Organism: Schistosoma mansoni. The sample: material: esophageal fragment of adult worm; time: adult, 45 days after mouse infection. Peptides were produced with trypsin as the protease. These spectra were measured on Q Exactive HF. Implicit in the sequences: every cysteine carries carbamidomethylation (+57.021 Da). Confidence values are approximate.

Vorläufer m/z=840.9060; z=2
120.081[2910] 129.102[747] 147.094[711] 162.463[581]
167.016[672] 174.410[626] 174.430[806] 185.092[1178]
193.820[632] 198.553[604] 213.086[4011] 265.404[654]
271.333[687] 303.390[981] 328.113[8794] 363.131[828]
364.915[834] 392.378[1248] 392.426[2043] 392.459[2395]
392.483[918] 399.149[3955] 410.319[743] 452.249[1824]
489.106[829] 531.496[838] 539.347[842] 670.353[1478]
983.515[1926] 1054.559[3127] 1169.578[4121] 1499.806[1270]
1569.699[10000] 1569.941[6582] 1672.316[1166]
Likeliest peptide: DPDALDAEALFASFAK - very strong, 99%
Mods: none
Elemental formula: C76H113N17O26
Error: -4.1 ppm
Intensity explained: 48%
Organism: Schistosoma mansoni
Observed mass: 1679.797 Da
Order taken from the database: D1-P2, E8-L10, F11-A12, S13-K16
Ions assigned: 120.081 Imm-F; 129.102 y1-H2O; 185.092 a2; 213.086 b2; 328.113 b3; 399.149 b4; 452.249 y4; 670.353 y6; 983.515 y9; 1054.559 y10; 1169.578 y11